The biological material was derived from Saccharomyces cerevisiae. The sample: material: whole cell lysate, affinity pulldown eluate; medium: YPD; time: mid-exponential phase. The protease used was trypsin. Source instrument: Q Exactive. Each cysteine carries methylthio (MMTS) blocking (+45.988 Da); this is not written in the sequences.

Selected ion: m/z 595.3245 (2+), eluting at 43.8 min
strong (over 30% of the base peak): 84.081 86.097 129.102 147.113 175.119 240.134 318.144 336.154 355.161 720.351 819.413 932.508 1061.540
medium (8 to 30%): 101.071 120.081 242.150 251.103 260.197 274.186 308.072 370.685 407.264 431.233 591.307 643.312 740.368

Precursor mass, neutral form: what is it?
The neutral mass is 1188.634 Da, from (m/z − 1.00728) × 2.

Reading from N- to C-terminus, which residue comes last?
Arginine (R)

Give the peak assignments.
175.119 = y1 +R | 274.186 = y2 +V | 591.307 = y5 +TSE | 720.351 = y6 +E | 819.413 = y7 +V | 932.508 = y8 +L | 1061.540 = y9 +E | 240.134 = b2-H2O | 84.081 = Imm-K-NH3 | 86.097 = Imm-L/I

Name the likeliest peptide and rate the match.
{"KELVETSEVR": 0.99}

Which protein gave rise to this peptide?
Fatty acid synthase subunit alpha (FAS2, P19097), residues 945 to 954.

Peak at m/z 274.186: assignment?
The ion observed at m/z 274.186 is y2. It represents the last 2 residues (VR), charge 1+.